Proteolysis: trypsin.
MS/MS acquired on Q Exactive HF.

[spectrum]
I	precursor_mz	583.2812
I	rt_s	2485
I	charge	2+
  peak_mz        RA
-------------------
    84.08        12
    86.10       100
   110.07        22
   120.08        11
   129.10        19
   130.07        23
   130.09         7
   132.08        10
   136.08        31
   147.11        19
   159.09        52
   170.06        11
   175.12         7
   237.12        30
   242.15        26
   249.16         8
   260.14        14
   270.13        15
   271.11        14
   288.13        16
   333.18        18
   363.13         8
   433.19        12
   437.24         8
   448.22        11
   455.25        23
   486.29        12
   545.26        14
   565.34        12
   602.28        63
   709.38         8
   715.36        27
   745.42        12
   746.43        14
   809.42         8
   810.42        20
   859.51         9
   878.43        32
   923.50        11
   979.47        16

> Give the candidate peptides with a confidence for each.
{"WTYIGPDGEK": "99%"}

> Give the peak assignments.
[(84.08, "immonium K-NH3"), (86.10, "immonium L/I"), (129.10, "y1-H2O"), (130.09, "y1-NH3"), (136.08, "immonium Y"), (147.11, "y1"), (159.09, "immonium W"), (260.14, "a2"), (270.13, "b2-H2O"), (288.13, "b2"), (333.18, "y3"), (433.19, "b3-H2O"), (545.26, "y5"), (602.28, "y6"), (715.36, "y7"), (878.43, "y8"), (979.47, "y9")]